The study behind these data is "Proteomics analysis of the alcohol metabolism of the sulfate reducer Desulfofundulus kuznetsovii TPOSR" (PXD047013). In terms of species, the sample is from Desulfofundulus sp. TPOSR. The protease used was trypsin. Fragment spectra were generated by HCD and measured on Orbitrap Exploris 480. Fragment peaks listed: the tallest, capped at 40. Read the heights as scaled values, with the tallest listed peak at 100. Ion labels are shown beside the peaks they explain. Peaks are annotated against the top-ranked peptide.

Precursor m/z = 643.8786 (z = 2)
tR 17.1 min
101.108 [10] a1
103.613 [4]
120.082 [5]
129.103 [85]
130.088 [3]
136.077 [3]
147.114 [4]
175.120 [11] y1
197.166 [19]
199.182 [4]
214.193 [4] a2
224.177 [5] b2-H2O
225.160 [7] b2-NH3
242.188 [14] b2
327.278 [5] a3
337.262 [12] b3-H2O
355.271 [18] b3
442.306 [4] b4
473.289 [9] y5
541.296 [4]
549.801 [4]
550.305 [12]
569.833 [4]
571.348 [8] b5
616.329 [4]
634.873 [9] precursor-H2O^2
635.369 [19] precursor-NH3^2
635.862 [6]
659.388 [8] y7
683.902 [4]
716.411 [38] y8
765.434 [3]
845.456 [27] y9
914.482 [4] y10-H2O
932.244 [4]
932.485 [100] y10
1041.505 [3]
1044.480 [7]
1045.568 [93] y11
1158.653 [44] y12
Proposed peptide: KLISEGSVGAGLR
P(correct): 0.99
Chemical formula: C55H99N17O18
Error: +5.6 ppm
Backbone bonds with an ion: 8 of 12
Measured neutral mass: 1285.743 Da
Specificity: one end was not made by the enzyme
Stretches of unproven order: S7-V8, G9-L12